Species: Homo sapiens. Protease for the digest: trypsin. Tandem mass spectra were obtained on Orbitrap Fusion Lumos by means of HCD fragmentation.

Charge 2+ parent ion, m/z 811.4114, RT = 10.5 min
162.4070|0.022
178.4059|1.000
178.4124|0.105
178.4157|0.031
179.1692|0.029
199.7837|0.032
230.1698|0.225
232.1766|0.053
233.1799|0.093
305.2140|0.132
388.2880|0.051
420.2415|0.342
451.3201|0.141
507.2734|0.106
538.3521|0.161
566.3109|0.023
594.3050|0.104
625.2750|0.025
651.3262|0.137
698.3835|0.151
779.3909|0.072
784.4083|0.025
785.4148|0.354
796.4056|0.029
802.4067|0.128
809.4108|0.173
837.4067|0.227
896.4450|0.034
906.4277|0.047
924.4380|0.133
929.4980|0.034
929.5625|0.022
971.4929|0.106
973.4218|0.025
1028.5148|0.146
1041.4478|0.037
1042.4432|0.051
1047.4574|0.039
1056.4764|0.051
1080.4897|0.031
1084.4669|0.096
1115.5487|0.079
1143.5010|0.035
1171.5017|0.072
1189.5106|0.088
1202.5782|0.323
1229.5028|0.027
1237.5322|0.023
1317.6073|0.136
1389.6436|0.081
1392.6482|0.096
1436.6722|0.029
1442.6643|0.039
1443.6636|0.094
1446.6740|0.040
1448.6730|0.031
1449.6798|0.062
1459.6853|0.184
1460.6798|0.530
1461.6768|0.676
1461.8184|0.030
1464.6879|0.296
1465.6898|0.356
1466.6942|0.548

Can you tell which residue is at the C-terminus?
Lysine (K).

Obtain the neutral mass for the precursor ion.
Neutral mass: 1620.808 Da; formula: (m/z − 1.00728) × 2.

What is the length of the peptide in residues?
The peptide is 9 residues long.

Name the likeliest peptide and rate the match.
1) [+304.2071]-DSSGWSC[+57.0215]SK[+304.2071], probability 99%

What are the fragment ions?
{"451.3201": "y1 +K[+304.2071]", "538.3521": "y2 +S", "698.3835": "y3 +C[+57.0215]", "785.4148": "y4 +S", "971.4929": "y5 +W", "1028.5148": "y6 +G", "1115.5487": "y7 +S", "1202.5782": "y8 +S", "420.2415": "b1 +[+304.2071]-D", "507.2734": "b2 +S", "594.3050": "b3 +S", "651.3262": "b4 +G", "837.4067": "b5 +W", "924.4380": "b6 +S", "1084.4669": "b7 +C[+57.0215]", "1171.5017": "b8 +S", "906.4277": "b6-H2O", "566.3109": "a3", "809.4108": "a5", "896.4450": "a6", "1056.4764": "a7", "1143.5010": "a8", "802.4067": "prec-H2O++", "305.2140": "cleaved tag"}

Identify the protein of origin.
ATP-dependent RNA helicase DDX3Y (DDX3Y, O15523), residues 56 to 64.